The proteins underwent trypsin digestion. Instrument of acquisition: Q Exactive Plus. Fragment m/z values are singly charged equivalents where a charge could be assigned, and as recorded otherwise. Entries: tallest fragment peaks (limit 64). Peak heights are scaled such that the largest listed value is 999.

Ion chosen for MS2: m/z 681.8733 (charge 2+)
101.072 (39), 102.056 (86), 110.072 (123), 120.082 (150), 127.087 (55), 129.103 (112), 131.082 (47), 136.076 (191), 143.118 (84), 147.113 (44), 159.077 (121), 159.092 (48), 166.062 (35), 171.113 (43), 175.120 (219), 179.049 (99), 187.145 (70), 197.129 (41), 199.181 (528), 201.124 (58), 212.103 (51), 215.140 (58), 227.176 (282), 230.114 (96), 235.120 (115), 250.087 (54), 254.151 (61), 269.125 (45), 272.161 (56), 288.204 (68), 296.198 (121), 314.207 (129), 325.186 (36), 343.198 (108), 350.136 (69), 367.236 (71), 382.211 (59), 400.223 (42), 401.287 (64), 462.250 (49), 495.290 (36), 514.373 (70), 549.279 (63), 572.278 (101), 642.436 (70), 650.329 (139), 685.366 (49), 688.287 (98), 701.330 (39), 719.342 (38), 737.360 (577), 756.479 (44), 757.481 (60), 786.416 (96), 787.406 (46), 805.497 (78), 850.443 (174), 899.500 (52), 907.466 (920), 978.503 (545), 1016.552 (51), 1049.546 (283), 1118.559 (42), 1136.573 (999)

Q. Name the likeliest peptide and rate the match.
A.
* LLSAAGLSTSWTR - confident, 99%

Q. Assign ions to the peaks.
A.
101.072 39 ?
102.056 86 ?
110.072 123 ?
120.082 150 ?
127.087 55 ?
129.103 112 ?
131.082 47 internal-SA-CO
136.076 191 ?
143.118 84 internal-GL-CO
147.113 44 ?
159.077 121 internal-SA
159.092 48 immonium W
166.062 35 ?
171.113 43 internal-GL
175.120 219 y(1)
179.049 99 ?
187.145 70 ?
197.129 41 ?
199.181 528 a(2)
201.124 58 internal-LS
212.103 51 internal-SAA-H2O
215.140 58 ?
227.176 282 b(2)
230.114 96 internal-SAA
235.120 115 ?
250.087 54 ?
254.151 61 internal-LSA-H2O
269.125 45 ?
272.161 56 internal-LSA
288.204 68 ?
296.198 121 b(3)-H2O
314.207 129 b(3)
325.186 36 ?
343.198 108 internal-LSAA
350.136 69 ?
367.236 71 b(4)-H2O
382.211 59 ?
400.223 42 ?
401.287 64 ?
462.250 49 y(3)
495.290 36 b(6)-H2O
514.373 70 ?
549.279 63 y(4)
572.278 101 ?
642.436 70 ?
650.329 139 y(5)
685.366 49 ?
688.287 98 ?
701.330 39 ?
719.342 38 ?
737.360 577 y(6)
756.479 44 ?
757.481 60 ?
786.416 96 ?
787.406 46 ?
805.497 78 ?
850.443 174 y(7)
899.500 52 ?
907.466 920 y(8)
978.503 545 y(9)
1016.552 51 ?
1049.546 283 y(10)
1118.559 42 y(11)-H2O
1136.573 999 y(11)